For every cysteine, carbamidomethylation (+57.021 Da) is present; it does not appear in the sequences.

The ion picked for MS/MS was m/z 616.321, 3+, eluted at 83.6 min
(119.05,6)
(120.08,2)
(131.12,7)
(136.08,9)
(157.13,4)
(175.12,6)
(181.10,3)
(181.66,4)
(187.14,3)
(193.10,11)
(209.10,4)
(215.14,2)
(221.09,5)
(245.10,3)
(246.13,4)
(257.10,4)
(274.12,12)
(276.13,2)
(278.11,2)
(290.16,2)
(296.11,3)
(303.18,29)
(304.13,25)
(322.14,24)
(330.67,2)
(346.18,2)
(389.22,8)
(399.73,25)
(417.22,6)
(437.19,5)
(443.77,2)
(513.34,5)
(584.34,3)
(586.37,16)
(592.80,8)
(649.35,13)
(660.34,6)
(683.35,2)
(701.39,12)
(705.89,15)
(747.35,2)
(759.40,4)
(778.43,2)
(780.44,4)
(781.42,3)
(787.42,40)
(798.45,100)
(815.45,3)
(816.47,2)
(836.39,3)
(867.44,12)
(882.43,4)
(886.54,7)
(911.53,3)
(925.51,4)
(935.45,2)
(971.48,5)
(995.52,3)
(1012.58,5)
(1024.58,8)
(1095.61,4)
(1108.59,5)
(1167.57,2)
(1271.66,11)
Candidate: LCYLIGRPDLVEDQR
Probability: 0.99
Formula: C80H131N23O25S; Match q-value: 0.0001; Protein: Probable fatty acyl-CoA transferase Rv3272 (Rv3272, P96877); Measured neutral mass: 1845.941 Da; Residues whose order the peaks leave open: G6-R7, P8-D9, L10-D13
Annotation: imm. Y 136.08, y1 175.12, a2 246.13, b2 274.12, y2 303.18, b3 437.19, y10^2 592.80, y11^2 649.35, y12^2 705.89, y6 759.40, y13^2 787.42, y14^2 867.44, y8 971.48, y10-NH3 1167.57

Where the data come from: The specimen is from Mycobacterium tuberculosis H37Rv. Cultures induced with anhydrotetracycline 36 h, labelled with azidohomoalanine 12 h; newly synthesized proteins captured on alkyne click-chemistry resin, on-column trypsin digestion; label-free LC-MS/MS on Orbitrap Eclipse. Proteins were digested with trypsin. Source instrument: Orbitrap Eclipse.